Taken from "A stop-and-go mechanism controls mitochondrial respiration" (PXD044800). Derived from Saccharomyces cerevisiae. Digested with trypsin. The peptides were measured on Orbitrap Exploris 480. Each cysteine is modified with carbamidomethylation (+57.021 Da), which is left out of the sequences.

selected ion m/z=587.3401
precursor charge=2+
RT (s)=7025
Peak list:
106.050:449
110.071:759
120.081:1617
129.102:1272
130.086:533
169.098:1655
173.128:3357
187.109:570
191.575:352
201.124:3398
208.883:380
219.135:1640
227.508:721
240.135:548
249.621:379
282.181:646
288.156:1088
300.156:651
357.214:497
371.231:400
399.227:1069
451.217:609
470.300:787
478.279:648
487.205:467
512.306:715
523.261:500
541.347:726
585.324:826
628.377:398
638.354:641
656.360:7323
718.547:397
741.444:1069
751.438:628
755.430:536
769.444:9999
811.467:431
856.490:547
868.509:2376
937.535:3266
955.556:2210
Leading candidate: KEVIDALVSLS (99%)
Modified residues: none; Theoretical neutral mass: 1172.6653 Da; Precursor mass error: +0.3 ppm; Bonds covered: 8 of 10; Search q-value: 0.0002; Neutral mass: 1172.666 Da
Fragment annotation:
  106.05 y1
  219.14 y2
  357.21 b3
  470.30 b4
  585.32 b5
  656.36 b6
  769.44 b7
  868.51 b8
  955.56 b9
  478.28 b9^2
  201.12 y2-H2O
  288.16 y3-H2O
  240.14 b2-H2O
  638.35 b6-H2O
  751.44 b7-H2O
  937.54 b9-H2O
  169.10 internal VS-H2O
  187.11 internal VS
  300.16 internal IDA
  371.23 internal ALVS
  399.23 internal VIDA